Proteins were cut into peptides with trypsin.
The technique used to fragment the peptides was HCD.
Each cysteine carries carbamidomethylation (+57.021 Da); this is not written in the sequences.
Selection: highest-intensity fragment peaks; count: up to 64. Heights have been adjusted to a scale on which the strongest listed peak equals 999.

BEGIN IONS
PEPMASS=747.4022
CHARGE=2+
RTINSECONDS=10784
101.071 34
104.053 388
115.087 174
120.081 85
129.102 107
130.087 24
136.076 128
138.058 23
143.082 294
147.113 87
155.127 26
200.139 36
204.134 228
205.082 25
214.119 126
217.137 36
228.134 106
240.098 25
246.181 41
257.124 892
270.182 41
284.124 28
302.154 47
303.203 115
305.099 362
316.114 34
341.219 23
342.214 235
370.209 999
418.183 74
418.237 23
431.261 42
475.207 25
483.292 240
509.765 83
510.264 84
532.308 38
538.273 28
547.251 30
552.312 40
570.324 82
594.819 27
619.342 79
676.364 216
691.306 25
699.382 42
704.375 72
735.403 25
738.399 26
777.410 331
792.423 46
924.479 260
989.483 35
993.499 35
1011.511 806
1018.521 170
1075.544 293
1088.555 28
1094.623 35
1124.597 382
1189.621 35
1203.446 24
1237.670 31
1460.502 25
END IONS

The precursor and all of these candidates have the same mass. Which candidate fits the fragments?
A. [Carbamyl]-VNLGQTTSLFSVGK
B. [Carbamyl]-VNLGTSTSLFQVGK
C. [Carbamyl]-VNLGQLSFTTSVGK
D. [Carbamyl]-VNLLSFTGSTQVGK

Chosen: D ([Carbamyl]-VNLLSFTGSTQVGK).

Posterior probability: 0.99
Matched peaks:
ion	m/z
immonium Q	101.071
a1	115.087
immonium F	120.081
y1-H2O	129.102
y1-NH3	130.087
b1	143.082
y1	147.113
int. NL-CO	200.139
y2	204.134
int. NL	228.134
b2-NH3	240.098
b2	257.124
y3	303.203
int. NLL	341.219
a3	342.214
b3	370.209
y4	431.261
b4	483.292
y5	532.308
b5-H2O	552.312
b5	570.324
y6	619.342
y7	676.364
b6-H2O	699.382
p-H2O++	738.399
y8	777.410
y9	924.479
y10-H2O	993.499
y10	1011.511
y11	1124.597
y12	1237.670